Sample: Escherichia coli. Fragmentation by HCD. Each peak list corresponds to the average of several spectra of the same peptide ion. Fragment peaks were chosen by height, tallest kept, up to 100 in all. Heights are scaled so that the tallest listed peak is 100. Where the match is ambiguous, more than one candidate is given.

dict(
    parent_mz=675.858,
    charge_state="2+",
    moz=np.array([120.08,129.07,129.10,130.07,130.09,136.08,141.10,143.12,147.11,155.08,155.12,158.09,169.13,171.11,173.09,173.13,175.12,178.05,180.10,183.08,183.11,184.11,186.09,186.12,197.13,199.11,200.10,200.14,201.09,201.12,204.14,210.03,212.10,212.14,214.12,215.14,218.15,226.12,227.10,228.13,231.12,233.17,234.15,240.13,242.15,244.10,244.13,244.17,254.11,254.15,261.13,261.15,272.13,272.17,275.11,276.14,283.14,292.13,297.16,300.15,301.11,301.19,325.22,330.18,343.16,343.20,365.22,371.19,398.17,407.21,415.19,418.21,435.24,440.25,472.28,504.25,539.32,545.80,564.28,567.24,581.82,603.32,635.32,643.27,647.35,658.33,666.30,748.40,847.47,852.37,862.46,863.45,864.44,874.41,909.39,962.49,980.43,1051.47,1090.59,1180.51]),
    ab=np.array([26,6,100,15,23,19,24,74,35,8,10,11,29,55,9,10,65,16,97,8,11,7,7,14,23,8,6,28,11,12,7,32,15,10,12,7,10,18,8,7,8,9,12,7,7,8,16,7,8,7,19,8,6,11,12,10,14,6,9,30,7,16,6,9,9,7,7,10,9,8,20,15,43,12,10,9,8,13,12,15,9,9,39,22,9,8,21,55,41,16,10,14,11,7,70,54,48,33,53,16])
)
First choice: LM(ox)KDVIAEPYR
Reliability: very high, 99%
Explained intensity: 27%; Bond coverage: 8 of 10; Protein's organism: Escherichia coli
Peak identities:
* 136.08 = immonium Y
* 158.09 = y1-NH3
* 175.12 = y1
* 197.13 = b2-CH4SO
* 261.13 = b2
* 325.22 = b3-CH4SO
* 343.20 = int KDV
* 418.21 = y3-NH3
* 435.24 = y3
* 440.25 = b4-CH4SO
* 504.25 = b4
* 539.32 = b5-CH4SO
* 545.80 = y9 2+
* 564.28 = y4
* 603.32 = b5
* 635.32 = y5
* 748.40 = y6
* 847.47 = y7
* 962.49 = y8
* 1090.59 = y9